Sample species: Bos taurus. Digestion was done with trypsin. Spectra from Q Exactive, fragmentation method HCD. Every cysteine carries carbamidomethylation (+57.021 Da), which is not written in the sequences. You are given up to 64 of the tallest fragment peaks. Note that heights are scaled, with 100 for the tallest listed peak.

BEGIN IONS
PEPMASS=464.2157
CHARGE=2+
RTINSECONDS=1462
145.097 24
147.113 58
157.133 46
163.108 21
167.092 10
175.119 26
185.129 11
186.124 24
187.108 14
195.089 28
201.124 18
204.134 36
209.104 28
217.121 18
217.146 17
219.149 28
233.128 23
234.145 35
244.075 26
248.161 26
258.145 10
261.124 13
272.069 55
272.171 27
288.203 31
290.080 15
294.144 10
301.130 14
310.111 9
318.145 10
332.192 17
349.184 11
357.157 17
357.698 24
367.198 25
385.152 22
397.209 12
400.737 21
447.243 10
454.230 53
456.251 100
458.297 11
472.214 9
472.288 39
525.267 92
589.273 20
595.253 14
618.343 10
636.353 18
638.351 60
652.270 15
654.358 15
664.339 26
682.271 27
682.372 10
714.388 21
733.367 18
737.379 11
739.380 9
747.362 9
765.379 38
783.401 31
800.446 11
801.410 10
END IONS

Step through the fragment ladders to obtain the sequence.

With a charge of 2+, the precursor at m/z 464.2157 amounts to 926.417 Da as a neutral molecule.

y series (read from the C-terminus; start 19.018, water plus a proton):
y1 147.113: +128.095 = K
y2 234.145: +87.032 = S
y3 397.209: +163.064 = Y
y4 454.230: +57.021 = G
y5 525.267: +71.037 = A
y6 638.351: +113.084 = L/I
What is left from the last y ion to MH+: 289.07 = possibly C(+57.02) + E (order not shown)

These steps get as far as {289.07}LAGYSK, leaving the gaps open. I and L are not distinguished.

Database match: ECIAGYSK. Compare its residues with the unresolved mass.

- EC(cam): calculated 289.073, observed 289.07
Whole peptide: calculated 926.417 Da, measured 926.417.

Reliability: 99%
Fragment ions: 147.113 (y1+) | 217.121 (y2-NH3+) | 234.145 (y2+) | 272.069 (b2-H2O+) | 290.080 (b2+) | 385.152 (b3-H2O+) | 397.209 (y3+) | 454.230 (y4+) | 525.267 (y5+) | 638.351 (y6+)